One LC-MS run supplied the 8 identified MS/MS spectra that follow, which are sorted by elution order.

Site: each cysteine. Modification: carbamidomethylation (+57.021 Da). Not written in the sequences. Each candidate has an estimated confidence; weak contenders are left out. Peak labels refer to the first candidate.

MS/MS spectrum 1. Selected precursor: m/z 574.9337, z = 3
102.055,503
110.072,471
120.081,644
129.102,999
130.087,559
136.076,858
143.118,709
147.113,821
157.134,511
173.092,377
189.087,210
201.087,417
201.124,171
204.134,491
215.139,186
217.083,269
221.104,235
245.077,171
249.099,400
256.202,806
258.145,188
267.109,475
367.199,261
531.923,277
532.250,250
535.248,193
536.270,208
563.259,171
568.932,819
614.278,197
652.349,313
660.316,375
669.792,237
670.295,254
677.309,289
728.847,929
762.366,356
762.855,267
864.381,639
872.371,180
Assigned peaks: y1 +K (147.113), y2 +G (204.134), y3 +Y (367.199), y10++ (660.316), y11++ +H (728.847), y12+++ +H (531.923), b2 +EH (267.109), b9++ (614.278), y1-H2O (129.102), y1-NH3 (130.087), b2-H2O (249.099), b10-H2O++ (669.792), b10-NH3++ (670.295), a1 (102.055), prec-H2O+++ (568.932), immonium H (110.072), immonium F (120.081), immonium Y (136.076)
First choice: EHHLRDYFEEYGK - 99%
Mods: none; Error: -0.3 ppm; Cleavages seen: 7 of 12; Residues whose order the peaks leave open: L4-E9

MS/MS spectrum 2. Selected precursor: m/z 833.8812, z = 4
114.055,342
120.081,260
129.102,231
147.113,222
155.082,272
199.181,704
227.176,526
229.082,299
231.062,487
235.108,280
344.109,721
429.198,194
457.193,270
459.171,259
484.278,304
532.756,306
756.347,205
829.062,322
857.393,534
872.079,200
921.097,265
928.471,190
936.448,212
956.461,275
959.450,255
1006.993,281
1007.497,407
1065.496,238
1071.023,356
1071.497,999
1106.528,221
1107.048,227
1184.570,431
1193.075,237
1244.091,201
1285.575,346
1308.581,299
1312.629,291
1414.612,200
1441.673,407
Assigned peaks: y18++ (1006.993), y20++ +GA (1071.023), y24+++ (829.062), y25+++ +E (872.079), y26+++ +F (921.097), y27+++ +D (959.450), b1 +[Acetyl]-A (114.055), b2 +D (229.082), b3 +D (344.109), b4 +L (457.193), a4 (429.198), DDLD internal (459.171), immonium F (120.081), y18++ iso1 (1007.497)
First choice: [Acetyl]-ADDLDFETGDAGASATFPMQCSALRKNGFVV - 90%
Mods: acetylation on the N-terminus; Error: -5.1 ppm; Cleavages seen: 9 of 30; Residues whose order the peaks leave open: T8-A11, G12-A13, S14-V31
Likely interfering peptide: IIEQLDVTTSEYEK [z=2] - y1 (147.113), b2 (227.176), b4 (484.278), y10 (1184.570), y11 (1312.629), y12 (1441.673)

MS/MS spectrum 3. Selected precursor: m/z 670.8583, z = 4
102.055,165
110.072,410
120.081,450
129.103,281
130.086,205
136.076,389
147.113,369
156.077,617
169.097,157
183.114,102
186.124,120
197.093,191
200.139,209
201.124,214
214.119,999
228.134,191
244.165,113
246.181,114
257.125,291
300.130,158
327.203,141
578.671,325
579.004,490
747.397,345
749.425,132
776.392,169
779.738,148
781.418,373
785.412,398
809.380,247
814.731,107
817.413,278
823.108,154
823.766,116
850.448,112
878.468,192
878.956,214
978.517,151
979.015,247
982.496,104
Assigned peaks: y1 +H (156.077), y2 +T (257.125), y15++ (781.418), y19++ (978.517), y23+++ (747.397), y24+++ +N (785.412), y25+++ +I (823.108), b2 +VN (214.119), b3 +I (327.203), y15-CH4SO++ (749.425), b2-NH3 (197.093), a2 (186.124), SL-H2O internal (183.114), NI-CO internal (200.139), SL internal (201.124), NI internal (228.134), NGGA internal (300.130), immonium H (110.072), y19++ iso1 (979.015)
First choice: VNINGGAVSLGHPIGM[Oxidation]SGARIVGHLTH - 90%
Mods: oxidation on M16; Error: +0.5 ppm; Cleavages seen: 7 of 26; Residues whose order the peaks leave open: V1-N2, G5-V8, S9-H12, P13-L25

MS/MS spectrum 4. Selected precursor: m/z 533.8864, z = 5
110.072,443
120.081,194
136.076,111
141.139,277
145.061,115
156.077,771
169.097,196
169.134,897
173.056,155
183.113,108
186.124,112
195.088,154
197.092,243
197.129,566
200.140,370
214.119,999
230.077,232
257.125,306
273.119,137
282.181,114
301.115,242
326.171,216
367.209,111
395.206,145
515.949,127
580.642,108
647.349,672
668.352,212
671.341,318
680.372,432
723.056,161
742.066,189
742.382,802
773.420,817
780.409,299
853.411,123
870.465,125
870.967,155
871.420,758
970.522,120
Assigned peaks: y1 +H (156.077), y2 +T (257.125), y13++ (668.352), y15++ +PI (773.420), y15+++ (515.949), y17++ +GH (870.465), y17+++ (580.642), y19++ +SL (970.522), y19+++ (647.349), y20+++ +V (680.372), y22+++ +GA (723.056), y23+++ +G (742.066), y24+++ +N[Deamidated] (780.409), b2 +VN (214.119), b2-NH3 (197.092), a2 (186.124), SG internal (145.061), N[Deamidated]G internal (173.056), GH internal (195.088), N[Deamidated]GG internal (230.077), N[Deamidated]GGA internal (301.115), SLGH internal (395.206), immonium H (110.072), y17++ iso1 (870.967)
First choice: VNIN[Deamidated]GGAVSLGHPIGMSGARIVGHLTH - 90%
Mods: deamidation on N4; Error: +1.4 ppm; Cleavages seen: 11 of 26; Residues whose order the peaks leave open: V1-N2, G6-A7, S9-L10, G11-H12, P13-I14, G15-L25

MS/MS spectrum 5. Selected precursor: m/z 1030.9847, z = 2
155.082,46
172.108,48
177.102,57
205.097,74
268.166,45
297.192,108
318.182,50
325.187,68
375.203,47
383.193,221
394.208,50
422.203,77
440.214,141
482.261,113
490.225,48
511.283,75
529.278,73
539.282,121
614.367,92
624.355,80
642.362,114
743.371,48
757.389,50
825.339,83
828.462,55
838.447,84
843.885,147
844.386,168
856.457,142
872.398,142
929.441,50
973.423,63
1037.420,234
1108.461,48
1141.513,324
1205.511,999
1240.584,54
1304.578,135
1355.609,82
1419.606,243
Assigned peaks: y4 (490.225), y7 +M[Oxidation]ST (825.339), y9 +PD (1037.420), y10 +A (1108.461), y11 +P (1205.511), y12 +V (1304.578), y13 +D (1419.606), y16++ +PGI (843.885), y17++ +G (872.398), b2 +GF (205.097), b3 +I (318.182), b4 +G (375.203), b6 +PG (529.278), b7 +I (642.362), b8 +D (757.389), b9 +V (856.457), y9-CH4SO (973.423), y11-CH4SO (1141.513), y12-CH4SO (1240.584), y13-CH4SO (1355.609), b7-H2O (624.355), b9-H2O (838.447), a2 (177.102), a7 (614.367), a9 (828.462), GP internal (155.082), IGP internal (268.166), IGPG internal (325.187), PGID internal (383.193), PGIDV internal (482.261), y16++ iso1 (844.386)
First choice: GFIGPGIDVPAPDM[Oxidation]STGERE - 99%
Mods: oxidation on M14; Error: +1.3 ppm; Cleavages seen: 11 of 19; Residues whose order the peaks leave open: G1-F2, P5-G6, P12-D13, M14-T16, G17-E20

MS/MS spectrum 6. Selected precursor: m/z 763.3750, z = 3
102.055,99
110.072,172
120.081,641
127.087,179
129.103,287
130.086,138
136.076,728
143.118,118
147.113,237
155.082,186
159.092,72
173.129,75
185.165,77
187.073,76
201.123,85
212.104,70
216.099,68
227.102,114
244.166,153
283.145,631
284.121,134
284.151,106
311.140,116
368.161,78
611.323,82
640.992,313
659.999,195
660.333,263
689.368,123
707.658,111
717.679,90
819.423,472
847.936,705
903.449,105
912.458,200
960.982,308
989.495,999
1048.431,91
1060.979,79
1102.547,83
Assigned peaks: y12++ (611.323), y14++ +GV (689.368), y16++ +PY (819.423), y17++ +G (847.936), y18++ +E (912.458), y19++ +P (960.982), y19+++ (640.992), y20++ +G (989.495), y20+++ (659.999), b2 +FY (311.140), b3 +G (368.161), y1-H2O (102.055), y18-H2O++ (903.449), a2 (283.145), GP-CO internal (127.087), GP internal (155.082), EG internal (187.073), PE internal (227.102), immonium F (120.081), immonium Y (136.076), y20+++ iso1 (660.333)
First choice: FYGPEGPYGVFAGRDASRGLAT - 90%
Mods: none; Error: +0.4 ppm; Cleavages seen: 7 of 21; Residues whose order the peaks leave open: F1-Y2, P7-Y8, G9-V10, F11-T22

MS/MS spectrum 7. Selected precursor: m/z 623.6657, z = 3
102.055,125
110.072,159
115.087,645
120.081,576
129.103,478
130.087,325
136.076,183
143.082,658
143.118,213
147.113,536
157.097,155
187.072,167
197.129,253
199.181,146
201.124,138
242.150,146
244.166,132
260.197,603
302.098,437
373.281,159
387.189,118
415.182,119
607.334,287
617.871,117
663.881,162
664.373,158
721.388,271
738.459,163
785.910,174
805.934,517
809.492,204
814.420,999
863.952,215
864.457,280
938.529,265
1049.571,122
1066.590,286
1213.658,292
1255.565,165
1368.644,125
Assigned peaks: y1 +K (147.113), y2 +L (260.197), y3 +I (373.281), y7 (809.492), y8 +E (938.529), y9 +Q (1066.590), y10 +F (1213.658), y10++ (607.334), y11++ +L (663.881), y12++ +D (721.388), y13++ +E (785.910), y14++ +G (814.420), y15++ +V (863.952), b2 +AA (143.082), b3 +V (242.150), y1-H2O (129.103), y1-NH3 (130.087), y9-NH3 (1049.571), a2 (115.087), VG internal (157.097), GE internal (187.072), GED internal (302.098), GEDL internal (415.182), immonium E (102.055), immonium H (110.072), immonium F (120.081), y15++ iso1 (864.457)
First choice: AAVGEDLFQEAHEVILK - 99%
Mods: none; Error: +3.9 ppm; Cleavages seen: 12 of 16; Residues whose order the peaks leave open: A11-V14

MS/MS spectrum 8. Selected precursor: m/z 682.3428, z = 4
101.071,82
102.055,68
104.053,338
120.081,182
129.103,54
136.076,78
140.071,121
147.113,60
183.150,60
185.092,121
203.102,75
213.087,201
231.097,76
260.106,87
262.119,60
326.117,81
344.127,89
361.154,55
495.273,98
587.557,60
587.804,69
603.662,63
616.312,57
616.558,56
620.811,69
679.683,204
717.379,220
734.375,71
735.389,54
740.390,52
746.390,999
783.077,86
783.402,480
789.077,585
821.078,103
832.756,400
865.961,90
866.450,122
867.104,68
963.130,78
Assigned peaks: y6 (734.375), y8++ +RV (495.273), y17+++ (679.683), y18+++ +L (717.379), y19+++ +S (746.390), y20+++ +Q (789.077), y21+++ +M (832.756), b2 +ET (231.097), b2-H2O (213.087), b3-H2O (344.127), a1 (102.055), a2 (203.102), MQ internal (260.106), TMQ internal (361.154), immonium Q (101.071), immonium M (104.053), immonium Y (136.076)
First choice: ETMQSLNDRLASYLDRVRSLETE - 90%
Mods: none; Error: +2.9 ppm; Cleavages seen: 7 of 22; Residues whose order the peaks leave open: E1-T2, N7-D15, R16-V17, R18-E23

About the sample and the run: Sample from Homo sapiens. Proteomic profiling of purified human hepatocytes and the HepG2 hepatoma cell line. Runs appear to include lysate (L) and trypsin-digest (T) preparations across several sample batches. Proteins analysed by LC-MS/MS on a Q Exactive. Conditions of this sample: method: Q Exactive, LC-MS/MS. Fragmentation was carried out by HCD.